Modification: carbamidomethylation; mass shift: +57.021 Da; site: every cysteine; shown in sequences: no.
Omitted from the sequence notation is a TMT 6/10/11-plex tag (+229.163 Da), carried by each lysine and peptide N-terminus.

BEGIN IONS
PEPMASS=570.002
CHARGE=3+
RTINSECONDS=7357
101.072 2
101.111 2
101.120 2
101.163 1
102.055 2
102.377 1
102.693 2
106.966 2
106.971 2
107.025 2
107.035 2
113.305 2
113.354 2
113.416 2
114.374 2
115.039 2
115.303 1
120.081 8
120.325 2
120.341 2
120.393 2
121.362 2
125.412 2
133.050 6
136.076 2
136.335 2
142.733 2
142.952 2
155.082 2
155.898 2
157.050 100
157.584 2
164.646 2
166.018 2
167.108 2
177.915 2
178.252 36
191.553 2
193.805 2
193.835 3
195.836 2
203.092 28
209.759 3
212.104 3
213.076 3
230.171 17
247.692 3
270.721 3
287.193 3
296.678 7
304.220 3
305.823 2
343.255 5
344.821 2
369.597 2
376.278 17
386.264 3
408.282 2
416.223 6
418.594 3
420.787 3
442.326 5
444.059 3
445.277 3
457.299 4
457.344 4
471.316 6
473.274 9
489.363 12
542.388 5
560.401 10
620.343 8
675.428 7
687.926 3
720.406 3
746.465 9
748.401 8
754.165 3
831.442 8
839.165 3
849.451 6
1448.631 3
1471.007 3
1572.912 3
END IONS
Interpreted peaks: 376.278 y1 +K | 489.363 y2 +L | 560.401 y3 +A | 675.428 y4 +D | 746.465 y5 +A | 287.193 b1 +G | 473.274 b2 +W | 620.343 b3 +F | 748.401 b4 +Q | 849.451 b5 +T | 542.388 y3-H2O | 831.442 b5-H2O | 445.277 a2 | 720.406 a4 | 101.072 imm. Q | 120.081 imm. F | 230.171 cleaved tag
Rank 1: GWFQTIADALK
Conf.: 0.99
Mods: only the fixed ones
Elemental formula: C75[13C]8H128N16[15N]2O20
Intensity explained: 29%
Bond coverage: 10 of 10
Protein: NADH-quinone oxidoreductase subunit H (nuoH, Q24UB9)
Protein positions: 77-87
Neutral mass: 1706.984 Da

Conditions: The sample comes from Desulfitobacterium hafniense DCB-2. Sample details: strain: DCB-2; material: cells; extract: OFF-Gel peptide fraction; fraction: 02. Protease: trypsin. MS/MS on Orbitrap Fusion Lumos, fragmentation by HCD.